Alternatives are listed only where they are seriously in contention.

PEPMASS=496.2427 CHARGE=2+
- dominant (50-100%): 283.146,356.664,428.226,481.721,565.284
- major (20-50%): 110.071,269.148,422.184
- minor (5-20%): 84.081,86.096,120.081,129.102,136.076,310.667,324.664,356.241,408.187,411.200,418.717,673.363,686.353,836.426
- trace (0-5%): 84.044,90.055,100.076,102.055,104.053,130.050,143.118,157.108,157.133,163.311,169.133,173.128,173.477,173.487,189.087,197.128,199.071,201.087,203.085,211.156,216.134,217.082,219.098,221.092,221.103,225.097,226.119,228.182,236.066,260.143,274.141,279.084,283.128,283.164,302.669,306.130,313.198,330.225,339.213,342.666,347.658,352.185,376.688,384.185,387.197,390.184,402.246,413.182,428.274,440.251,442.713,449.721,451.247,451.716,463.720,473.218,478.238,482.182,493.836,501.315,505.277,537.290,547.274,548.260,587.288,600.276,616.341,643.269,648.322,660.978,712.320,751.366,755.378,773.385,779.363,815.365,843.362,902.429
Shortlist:
- [Gln->pyro-Glu]-QLSKM[Oxidation]VSEA | 90%
Calculated monoisotopic mass: 990.4692 Da
Mass error: +1.7 ppm
Cleavages seen: 6 of 8
Protein match: Laminin subunit beta-1 (LAMB1, P07942)
Position in protein: 1460-1468
Neutral mass: 990.471 Da
Order not shown by the fragments: Q1-L2, S3-K4
What each peak is: 84.081 (Imm-K-NH3) | 86.096 (Imm-L/I) | 686.353 (b6) | 104.053 (Imm-M) | 201.087 (y2-H2O) | 90.055 (y1) | 773.385 (b7) | 902.429 (b8) | 84.044 (a1) | 197.128 (a2) | 306.130 (y3) | 352.185 (y7-CH4SO++) | 384.185 (y7++) | 440.251 (b4) | 102.055 (Imm-E) | 755.378 (b7-H2O) | 219.098 (y2) | 587.288 (b5) | 442.713 (b8-H2O++) | 451.716 (b8++) | 387.197 (b7++)

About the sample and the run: This one is from Homo sapiens. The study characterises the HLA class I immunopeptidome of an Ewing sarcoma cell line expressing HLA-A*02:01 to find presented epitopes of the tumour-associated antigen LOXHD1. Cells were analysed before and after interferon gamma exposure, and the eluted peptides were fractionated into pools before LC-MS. Sample preparation did not include digestion with a protease. Fragmentation by HCD; spectra measured on Orbitrap Fusion.